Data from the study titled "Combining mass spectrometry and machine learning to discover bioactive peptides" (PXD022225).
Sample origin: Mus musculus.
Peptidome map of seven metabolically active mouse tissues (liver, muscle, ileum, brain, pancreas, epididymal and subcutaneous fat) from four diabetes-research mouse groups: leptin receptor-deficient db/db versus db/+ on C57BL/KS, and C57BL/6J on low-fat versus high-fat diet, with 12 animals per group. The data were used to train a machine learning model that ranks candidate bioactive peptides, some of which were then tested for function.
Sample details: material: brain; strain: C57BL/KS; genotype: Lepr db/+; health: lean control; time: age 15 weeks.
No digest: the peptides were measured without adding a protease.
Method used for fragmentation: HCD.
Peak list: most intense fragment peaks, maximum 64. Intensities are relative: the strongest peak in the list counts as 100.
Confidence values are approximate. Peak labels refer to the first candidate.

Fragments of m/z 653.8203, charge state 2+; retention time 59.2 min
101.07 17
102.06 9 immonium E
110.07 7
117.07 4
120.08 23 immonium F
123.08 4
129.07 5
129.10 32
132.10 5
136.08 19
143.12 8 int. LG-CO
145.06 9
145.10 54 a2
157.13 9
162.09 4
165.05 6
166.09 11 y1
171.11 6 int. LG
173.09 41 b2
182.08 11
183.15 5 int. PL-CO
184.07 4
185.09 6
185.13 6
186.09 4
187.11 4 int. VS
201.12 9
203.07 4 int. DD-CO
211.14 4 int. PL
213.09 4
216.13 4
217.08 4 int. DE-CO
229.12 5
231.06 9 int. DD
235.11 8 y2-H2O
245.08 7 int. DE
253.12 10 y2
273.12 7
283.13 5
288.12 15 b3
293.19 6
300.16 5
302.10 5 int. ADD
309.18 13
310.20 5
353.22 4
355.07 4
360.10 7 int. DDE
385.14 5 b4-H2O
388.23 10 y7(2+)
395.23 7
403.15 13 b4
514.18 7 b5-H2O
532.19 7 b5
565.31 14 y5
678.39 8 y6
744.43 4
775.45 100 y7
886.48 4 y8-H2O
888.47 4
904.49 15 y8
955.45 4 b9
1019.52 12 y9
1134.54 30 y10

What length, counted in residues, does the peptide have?
12 residues in total.

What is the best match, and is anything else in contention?
TADDEPLGRVSF
Posterior probability: 99%
Alternative assignments: none

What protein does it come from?
Peptidyl-prolyl cis-trans isomerase A (Ppia, P17742), residues 11 to 22.

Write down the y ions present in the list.
y1, y2, y5, y6, y7, y8, y9 and y10.

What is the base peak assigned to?
You are looking at y7 at m/z 775.45, which corresponds to the last 7 residues (PLGRVSF), charge 1+.

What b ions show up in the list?
b2, b3, b4, b5 and b9.